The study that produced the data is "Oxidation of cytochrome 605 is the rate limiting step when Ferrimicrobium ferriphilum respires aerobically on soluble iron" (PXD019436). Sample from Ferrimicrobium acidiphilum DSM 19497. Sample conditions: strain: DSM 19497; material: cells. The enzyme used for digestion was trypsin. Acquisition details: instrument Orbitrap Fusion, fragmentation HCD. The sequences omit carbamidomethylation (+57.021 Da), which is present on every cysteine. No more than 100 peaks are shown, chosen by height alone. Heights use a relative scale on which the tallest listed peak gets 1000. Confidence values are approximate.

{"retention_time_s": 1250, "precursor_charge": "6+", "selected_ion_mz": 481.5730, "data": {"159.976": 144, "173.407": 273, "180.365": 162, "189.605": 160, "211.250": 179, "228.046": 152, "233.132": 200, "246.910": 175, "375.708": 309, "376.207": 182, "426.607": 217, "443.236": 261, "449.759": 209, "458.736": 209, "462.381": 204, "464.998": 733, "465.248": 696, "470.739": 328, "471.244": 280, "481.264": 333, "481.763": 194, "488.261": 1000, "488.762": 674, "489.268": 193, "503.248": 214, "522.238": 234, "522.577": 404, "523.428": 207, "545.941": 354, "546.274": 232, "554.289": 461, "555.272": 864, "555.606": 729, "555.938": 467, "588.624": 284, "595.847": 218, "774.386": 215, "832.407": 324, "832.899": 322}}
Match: IAHLTHDGAADNPGHGVVM(+15.99)PQGIHGGPGR, probability 0.90
Elemental formula: C122H190N42O38S
Calculated monoisotopic mass: 2883.3947 Da
Precursor error: -0.1 ppm
Intensity explained: 44%
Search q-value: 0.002
Taxon: Ferrimicrobium acidiphilum
Neutral mass: 2883.394 Da
Fragment assignments:
- y8(2+), 375.708
- y8(2+) 13C, 376.207
- y5, 443.236
- b9(2+), 458.736
- y10(2+), 488.261
- y10(2+) 13C, 488.762
- y10(2+) 13C2, 489.268
- b15(3+), 503.248
- b16(3+), 522.238
- b17(3+), 555.272
- b17(3+) 13C, 555.606
- b17(3+) 13C2, 555.938
- b17(2+), 832.407